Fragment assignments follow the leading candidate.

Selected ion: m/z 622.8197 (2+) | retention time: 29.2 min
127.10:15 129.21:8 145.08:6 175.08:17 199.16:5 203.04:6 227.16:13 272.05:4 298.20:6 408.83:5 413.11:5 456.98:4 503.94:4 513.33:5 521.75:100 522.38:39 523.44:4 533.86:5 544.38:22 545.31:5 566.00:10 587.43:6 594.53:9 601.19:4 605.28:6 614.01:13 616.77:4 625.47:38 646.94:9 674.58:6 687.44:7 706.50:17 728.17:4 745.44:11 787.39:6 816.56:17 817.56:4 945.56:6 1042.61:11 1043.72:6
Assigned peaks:
* 745.44 = y6
* 816.56 = y7 +A
* 408.83 = y7 2+
* 945.56 = y8 +E
* 1042.61 = y9 +P
* 521.75 = y9 2+
* 587.43 = y10 2+ +M
* 203.04 = b2 +AM
* 272.05 = a3
* 175.08 = a2 or y1
* 614.01 = parent-H2O 2+
* 817.56 = y7 isotope
* 1043.72 = y9 isotope
Candidates, best first:
- AMPEAAEELKR [99%]
Modifications: none
Calculated mass: 1243.6231 Da
Order taken from the database: A6-R11

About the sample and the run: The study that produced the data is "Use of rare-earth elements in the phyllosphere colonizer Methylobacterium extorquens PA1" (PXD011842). The sample was prepared from Methylorubrum extorquens PA1. Recorded for this sample: strain: PA1; material: bacterial cells; setting: in planta (Arabidopsis thaliana phyllosphere). Proteins were proteolysed with trypsin. MS/MS on Orbitrap Fusion, fragmentation by HCD. Fragment m/z values are accurate only to about 0.5.